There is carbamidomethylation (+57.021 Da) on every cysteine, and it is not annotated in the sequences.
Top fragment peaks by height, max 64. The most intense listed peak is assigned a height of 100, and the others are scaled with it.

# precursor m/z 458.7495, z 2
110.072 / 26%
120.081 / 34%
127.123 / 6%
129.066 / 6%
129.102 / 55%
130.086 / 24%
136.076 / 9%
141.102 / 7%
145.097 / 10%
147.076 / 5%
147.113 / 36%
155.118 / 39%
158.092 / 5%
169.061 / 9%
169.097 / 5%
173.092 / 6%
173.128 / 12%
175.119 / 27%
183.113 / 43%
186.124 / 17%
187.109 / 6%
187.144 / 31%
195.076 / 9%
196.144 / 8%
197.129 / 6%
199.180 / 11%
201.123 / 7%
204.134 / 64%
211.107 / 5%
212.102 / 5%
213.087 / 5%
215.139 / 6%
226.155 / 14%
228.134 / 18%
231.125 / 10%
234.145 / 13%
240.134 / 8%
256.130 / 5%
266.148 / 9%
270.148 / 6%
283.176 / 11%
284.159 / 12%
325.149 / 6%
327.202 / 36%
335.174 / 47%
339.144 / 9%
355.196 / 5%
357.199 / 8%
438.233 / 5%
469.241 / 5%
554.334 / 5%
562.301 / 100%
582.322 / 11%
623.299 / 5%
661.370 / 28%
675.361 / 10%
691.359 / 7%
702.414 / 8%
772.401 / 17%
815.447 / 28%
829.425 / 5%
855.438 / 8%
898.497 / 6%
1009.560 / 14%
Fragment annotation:
| m/z | ion |
|---|---|
| 147.11 | y1 |
| 204.13 | y2 |
| 335.17 | y3 |
| 562.30 | y6 |
| 661.37 | y7 |
| 815.45 | y9 |
| 173.09 | b2 |
| 256.13 | b3 |
| 355.20 | b4 |
| 469.24 | b6 |
| 582.32 | b7 |
| 129.10 | y1-H2O |
| 130.09 | y1-NH3 |
| 186.12 | y2-H2O |
| 187.11 | y2-NH3 |
| 145.10 | a2 |
| 228.13 | a3 |
| 327.20 | a4 |
| 554.33 | a7 |
| 240.13 | internal-T(-h2o)VG |
Top hit: TAT(-h2o)VGGIMGK
Match probability: 0.90
Other candidates: none found
Mods: dehydration on T3
Elemental formula: C39H69N11O12S
Calculated monoisotopic mass: 915.4848 Da
Mass error: -0.4 ppm
Intensity explained: 50%
Bond coverage: 8 of 9
Observed mass: 915.484 Da
Order not fixed by the main ion series: none

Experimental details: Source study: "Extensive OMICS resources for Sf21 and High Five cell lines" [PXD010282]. The study's record names Spodoptera frugiperda and Trichoplusia ni. Sample conditions: strain: Sf21; material: cells; extract: tryptic peptides, high pH reversed-phase prefractionated; method: MaxQuant Andromeda peak list, HCD FTMS. Proteins were cut into peptides with trypsin. Peaks come from MaxQuant's processed lists, in which most multiply charged fragments are given as 1+.